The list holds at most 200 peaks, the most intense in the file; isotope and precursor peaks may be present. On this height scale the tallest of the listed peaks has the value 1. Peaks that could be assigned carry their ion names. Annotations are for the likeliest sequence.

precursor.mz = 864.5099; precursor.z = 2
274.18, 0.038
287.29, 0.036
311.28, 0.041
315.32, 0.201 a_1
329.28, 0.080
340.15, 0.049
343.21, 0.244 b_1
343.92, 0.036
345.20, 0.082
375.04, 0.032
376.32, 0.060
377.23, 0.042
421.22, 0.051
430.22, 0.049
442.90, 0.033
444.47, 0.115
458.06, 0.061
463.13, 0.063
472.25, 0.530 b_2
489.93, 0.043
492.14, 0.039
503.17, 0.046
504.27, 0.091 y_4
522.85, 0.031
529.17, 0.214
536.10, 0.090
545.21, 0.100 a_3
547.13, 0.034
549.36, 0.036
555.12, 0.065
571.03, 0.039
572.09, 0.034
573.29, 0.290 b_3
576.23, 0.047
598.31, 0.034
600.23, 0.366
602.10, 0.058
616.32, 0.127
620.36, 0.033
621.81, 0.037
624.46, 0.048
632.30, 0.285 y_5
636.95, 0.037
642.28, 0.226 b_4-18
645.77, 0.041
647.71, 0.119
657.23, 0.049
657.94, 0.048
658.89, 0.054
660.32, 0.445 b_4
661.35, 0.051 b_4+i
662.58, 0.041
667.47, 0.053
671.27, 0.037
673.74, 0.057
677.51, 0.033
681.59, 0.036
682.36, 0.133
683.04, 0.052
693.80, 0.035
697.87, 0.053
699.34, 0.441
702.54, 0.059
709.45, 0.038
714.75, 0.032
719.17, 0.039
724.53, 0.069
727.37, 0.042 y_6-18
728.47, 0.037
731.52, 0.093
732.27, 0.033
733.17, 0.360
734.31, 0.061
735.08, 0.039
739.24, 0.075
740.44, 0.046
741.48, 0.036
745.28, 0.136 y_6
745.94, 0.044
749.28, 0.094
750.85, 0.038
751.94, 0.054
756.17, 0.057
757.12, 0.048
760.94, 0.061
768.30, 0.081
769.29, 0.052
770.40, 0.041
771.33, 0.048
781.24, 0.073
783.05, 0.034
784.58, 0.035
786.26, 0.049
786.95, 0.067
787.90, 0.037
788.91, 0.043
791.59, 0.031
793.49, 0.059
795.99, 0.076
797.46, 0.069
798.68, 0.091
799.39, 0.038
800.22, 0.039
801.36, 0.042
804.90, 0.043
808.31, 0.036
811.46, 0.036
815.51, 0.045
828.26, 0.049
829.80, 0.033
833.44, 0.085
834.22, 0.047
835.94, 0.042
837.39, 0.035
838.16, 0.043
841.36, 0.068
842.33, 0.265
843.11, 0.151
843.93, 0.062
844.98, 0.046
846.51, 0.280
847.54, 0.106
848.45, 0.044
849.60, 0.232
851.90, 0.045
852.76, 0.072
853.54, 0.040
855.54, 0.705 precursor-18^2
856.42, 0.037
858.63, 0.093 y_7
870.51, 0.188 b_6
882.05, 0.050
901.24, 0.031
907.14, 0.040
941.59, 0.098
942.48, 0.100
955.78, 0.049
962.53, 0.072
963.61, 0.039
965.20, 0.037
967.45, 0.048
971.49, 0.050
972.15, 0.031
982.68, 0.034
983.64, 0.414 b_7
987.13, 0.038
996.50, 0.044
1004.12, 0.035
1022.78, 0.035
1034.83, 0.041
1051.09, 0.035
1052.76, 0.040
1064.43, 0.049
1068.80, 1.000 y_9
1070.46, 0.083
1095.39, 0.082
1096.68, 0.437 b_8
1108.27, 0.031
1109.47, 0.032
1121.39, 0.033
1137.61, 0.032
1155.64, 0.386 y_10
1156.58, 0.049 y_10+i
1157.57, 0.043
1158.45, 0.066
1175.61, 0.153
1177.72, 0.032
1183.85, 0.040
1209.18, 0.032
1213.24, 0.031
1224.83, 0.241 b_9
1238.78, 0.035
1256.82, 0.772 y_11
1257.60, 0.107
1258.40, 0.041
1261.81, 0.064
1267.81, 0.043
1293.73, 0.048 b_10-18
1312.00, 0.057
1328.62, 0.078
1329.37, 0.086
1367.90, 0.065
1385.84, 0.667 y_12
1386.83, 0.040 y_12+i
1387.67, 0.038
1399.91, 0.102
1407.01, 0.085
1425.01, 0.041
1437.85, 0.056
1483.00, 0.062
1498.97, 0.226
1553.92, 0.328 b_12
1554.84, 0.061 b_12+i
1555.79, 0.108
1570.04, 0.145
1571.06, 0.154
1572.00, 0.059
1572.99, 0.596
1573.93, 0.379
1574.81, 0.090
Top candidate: (+229.16)-LETSPILLQSLER, probability 99%
Modified residues: a TMT 6/10/11-plex tag on the N-terminus
Formula: C74[13C]4H135N18[15N]O24
Mass error: +1.2 ppm
Bond coverage: 9 of 12
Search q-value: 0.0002
Protein: Phosphate transport (Pho88) (PAPYR_6859, A0ABQ8UEA4)
Residues: 384-396
Species: Paratrimastix pyriformis
Residues whose order the peaks leave open: P5-I6, S10-E12

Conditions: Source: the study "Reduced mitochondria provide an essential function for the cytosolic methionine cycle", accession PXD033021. The specimen is from Paratrimastix pyriformis. The sample: material: cells; tmt channels: differential centrifugation subcellular fractions (LOPIT). Cleavage enzyme: trypsin. The spectra come from Orbitrap Fusion, and fragmentation was by CID. Fragment m/z values are accurate only to about 0.5.